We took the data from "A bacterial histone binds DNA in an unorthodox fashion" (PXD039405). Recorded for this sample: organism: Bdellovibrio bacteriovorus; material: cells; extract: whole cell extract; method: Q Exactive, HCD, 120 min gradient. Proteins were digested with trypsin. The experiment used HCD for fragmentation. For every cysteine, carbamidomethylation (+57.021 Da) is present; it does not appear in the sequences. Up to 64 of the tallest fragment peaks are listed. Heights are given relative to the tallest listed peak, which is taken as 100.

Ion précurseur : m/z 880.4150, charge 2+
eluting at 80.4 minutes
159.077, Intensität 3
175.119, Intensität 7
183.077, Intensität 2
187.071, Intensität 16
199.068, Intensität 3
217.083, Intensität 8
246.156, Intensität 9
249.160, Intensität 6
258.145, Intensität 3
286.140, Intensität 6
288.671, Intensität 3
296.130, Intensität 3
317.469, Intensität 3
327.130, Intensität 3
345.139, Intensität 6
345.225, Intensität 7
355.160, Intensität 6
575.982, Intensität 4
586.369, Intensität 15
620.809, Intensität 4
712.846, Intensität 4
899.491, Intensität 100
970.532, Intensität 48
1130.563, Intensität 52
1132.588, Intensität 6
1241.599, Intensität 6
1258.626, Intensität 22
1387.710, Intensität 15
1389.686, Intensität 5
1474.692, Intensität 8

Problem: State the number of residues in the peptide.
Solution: The peptide is 16 residues long.

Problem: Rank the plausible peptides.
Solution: DAVSEQCAPTDQIVAR
ID confidence: 0.99

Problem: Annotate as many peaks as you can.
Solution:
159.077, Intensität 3 a(2)
175.119, Intensität 7 y(1)
183.077, Intensität 2 n/a
187.071, Intensität 16 b(2)
199.068, Intensität 3 n/a
217.083, Intensität 8 SE internal
246.156, Intensität 9 y(2)
249.160, Intensität 6 n/a
258.145, Intensität 3 a(3)
286.140, Intensität 6 b(3)
288.671, Intensität 3 n/a
296.130, Intensität 3 n/a
317.469, Intensität 3 n/a
327.130, Intensität 3 SEQ-18 internal
345.139, Intensität 6 SEQ internal
345.225, Intensität 7 y(3)
355.160, Intensität 6 b(4)-18
575.982, Intensität 4 n/a
586.369, Intensität 15 y(5)
620.809, Intensität 4 y(11)-18^2+
712.846, Intensität 4 n/a
899.491, Intensität 100 y(8)
970.532, Intensität 48 y(9)
1130.563, Intensität 52 y(10)
1132.588, Intensität 6 n/a
1241.599, Intensität 6 y(11)-17
1258.626, Intensität 22 y(11)
1387.710, Intensität 15 n/a
1389.686, Intensität 5 n/a
1474.692, Intensität 8 y(13)

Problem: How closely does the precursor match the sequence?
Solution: Computed m/z 880.4176, giving -3.0 ppm error.

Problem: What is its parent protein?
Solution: Peptidase C1A papain C-terminal domain-containing protein (B9G79_17825, A0A1Z3NCY1, Bdellovibrio bacteriovorus), residues 136 to 151.